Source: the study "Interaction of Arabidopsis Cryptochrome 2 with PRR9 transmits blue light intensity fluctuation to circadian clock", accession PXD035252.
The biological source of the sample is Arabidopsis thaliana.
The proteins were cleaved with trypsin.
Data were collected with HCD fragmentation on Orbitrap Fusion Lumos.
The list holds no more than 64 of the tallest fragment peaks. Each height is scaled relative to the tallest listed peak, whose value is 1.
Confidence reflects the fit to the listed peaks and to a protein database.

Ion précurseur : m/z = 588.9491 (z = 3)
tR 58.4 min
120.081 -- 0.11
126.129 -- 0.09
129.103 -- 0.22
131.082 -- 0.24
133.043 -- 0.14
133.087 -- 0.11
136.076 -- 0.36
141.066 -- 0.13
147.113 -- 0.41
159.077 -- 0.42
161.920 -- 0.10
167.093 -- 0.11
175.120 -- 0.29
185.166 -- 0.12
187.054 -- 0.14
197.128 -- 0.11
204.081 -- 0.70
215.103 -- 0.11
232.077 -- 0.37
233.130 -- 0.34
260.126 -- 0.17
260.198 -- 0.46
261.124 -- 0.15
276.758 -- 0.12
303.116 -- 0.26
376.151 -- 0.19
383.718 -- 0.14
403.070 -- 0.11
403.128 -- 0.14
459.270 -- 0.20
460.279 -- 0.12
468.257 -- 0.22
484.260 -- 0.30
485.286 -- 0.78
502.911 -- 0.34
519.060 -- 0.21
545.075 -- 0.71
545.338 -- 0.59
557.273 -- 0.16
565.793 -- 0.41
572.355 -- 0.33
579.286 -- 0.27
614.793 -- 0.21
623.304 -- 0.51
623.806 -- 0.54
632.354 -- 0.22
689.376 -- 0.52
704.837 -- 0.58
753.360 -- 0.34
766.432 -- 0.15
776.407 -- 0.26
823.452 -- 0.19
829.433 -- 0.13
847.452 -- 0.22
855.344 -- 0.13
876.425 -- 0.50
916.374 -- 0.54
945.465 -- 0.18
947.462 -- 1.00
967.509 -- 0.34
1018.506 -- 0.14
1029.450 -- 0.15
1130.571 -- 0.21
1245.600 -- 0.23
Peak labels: 131.082 (a2) | 136.076 (Imm-Y) | 141.066 (b2-H2O) | 159.077 (b2) | 175.120 (y1) | 260.126 (b3) | 376.151 (internal PYD) | 383.718 (y6^2) | 459.270 (y4) | 484.260 (y9^2) | 557.273 (y10-NH3^2) | 565.793 (y10^2) | 572.355 (y5) | 614.793 (y11-NH3^2) | 623.304 (y11^2) | 623.806 (y11^2 M+1) | 704.837 (y12^2) | 753.360 (y13^2) | 766.432 (y6) | 823.452 (y7) | 855.344 (b8) | 967.509 (y9) | 1130.571 (y10) | 1245.600 (y11)
Peptide candidates: {"SATPYDYGSGH(+57.02)LNLGR": 0.90}
Modifications: carbamidomethylation on H11
Molecular formula: C76H113N23O26
Calculated mass: 1763.8227 Da
Mass error: +1.6 ppm
Share of listed intensity explained: 37%
Bonds covered: 12 of 15
From protein: Subtilisin-like protease SBT1.6 (SBT1.6, O49607)
Residues whose order the peaks leave open: S1-A2, N13-G15